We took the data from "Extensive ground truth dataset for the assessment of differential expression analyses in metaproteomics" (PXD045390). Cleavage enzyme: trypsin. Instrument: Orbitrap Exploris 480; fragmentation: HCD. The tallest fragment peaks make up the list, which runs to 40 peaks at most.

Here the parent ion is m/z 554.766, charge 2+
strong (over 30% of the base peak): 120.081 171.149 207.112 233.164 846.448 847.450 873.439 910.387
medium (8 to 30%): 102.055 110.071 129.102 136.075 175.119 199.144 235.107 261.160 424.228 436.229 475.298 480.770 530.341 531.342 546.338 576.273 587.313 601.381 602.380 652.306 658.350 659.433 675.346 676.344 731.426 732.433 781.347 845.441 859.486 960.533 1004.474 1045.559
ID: VVEETDGGFR [0.99]
Molecular formula: C47H73N13O18 | Theoretical neutral mass: 1107.5197 Da | Share of listed intensity explained: 31% | Cleavages seen: 5 of 9 | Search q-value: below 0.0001 | Taxon: Rhizobium johnstonii | Residues the ladder does not order: T5-D6, G7-F9
Labelled peaks: 120.081: imm F; 910.387: y8; 171.149: a2; 199.144: b2; 175.119: y1; 781.347: y7; 652.306: y6; 436.229: y4; 102.055: imm E
Probably mixed in: VHGNPLGAEEIAATRK, charge 3, m/z 554.97; its peaks: 475.298: y4; 546.338: y5; 1004.474: b10; 1045.559: y10